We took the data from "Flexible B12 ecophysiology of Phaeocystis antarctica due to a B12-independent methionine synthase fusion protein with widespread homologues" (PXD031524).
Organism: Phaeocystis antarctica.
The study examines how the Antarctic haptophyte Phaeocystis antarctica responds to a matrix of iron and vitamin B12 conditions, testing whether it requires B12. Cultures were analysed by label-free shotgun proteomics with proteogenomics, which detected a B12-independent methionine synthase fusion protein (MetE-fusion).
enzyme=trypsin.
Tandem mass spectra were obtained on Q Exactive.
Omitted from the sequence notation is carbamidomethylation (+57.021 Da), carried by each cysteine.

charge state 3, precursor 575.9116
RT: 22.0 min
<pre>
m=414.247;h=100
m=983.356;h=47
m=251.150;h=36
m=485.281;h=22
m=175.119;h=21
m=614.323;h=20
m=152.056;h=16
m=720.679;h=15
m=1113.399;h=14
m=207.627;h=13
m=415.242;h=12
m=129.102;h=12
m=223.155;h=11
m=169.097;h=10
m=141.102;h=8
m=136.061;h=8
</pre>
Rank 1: HLEEEDDDEEAPAAR (confidence 90%)
Chemical formula: C69H104N20O32
Precursor mass error: +0.2 ppm
Intensity explained: 79%
Neutral mass: 1724.713 Da
Order not fixed by the main ion series: H1-L2, E3-D8, P12-A14
Explained peaks:
<pre>
m=414.247;h=100 y4
m=983.356;h=47 b8
m=251.150;h=36 b2
m=485.281;h=22 y5
m=175.119;h=21 y1
m=614.323;h=20 y6
m=152.056;h=16 n/a
m=720.679;h=15 n/a
m=1113.399;h=14 n/a
m=207.627;h=13 y4 2+
m=415.242;h=12 n/a
m=129.102;h=12 n/a
m=223.155;h=11 a2
m=169.097;h=10 int AP
m=141.102;h=8 int AP-CO
m=136.061;h=8 n/a
</pre>